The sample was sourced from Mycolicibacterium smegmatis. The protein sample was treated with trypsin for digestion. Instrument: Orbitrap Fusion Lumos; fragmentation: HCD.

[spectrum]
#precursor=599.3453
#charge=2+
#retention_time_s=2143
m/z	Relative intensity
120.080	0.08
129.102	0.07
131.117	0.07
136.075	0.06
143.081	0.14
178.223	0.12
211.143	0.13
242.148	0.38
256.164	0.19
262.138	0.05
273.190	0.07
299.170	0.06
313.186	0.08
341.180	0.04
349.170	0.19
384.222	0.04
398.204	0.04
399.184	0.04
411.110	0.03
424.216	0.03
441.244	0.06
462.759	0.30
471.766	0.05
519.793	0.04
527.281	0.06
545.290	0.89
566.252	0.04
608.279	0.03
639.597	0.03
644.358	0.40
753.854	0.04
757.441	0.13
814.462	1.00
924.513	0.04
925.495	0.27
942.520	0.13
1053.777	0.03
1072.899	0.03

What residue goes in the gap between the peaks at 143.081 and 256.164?
Gap: 113.083 | Match: leucine or isoleucine (L/I) | Residue mass: 113.084

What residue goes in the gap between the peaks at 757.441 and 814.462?
They sit 57.021 apart, and that matches glycine (G) (residue mass 57.021).

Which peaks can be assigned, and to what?
262.14 -> y2, 349.17 -> y3, 545.29 -> y5, 644.36 -> y6, 757.44 -> y7, 814.46 -> y8, 942.52 -> y9, 471.77 -> y9^2, 143.08 -> b2, 256.16 -> b3, 384.22 -> b4, 441.24 -> b5, 129.10 -> y1-H2O, 527.28 -> y5-H2O, 924.51 -> y9-H2O, 925.50 -> y9-NH3, 462.76 -> y9-H2O^2, 519.79 -> y10-NH3^2, 424.22 -> b5-NH3, 242.15 -> internal LQ, 299.17 -> internal LQG, 313.19 -> internal ALQ, 399.18 -> internal PVSD

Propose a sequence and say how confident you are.
AALQGIVPVSDK, very strong

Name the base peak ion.
The ion y8 accounts for m/z 814.462: the last 8 residues (GIVPVSDK), charge 1+.

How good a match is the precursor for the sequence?
Error in ppm: -0.4 (calculated m/z 599.3455).

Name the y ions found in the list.
y2, y3, y5, y6, y7, y8 and y9.

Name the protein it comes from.
ESX-1 secretion system protein EccE1 (eccE1, A0QNL0), residues 323 to 334.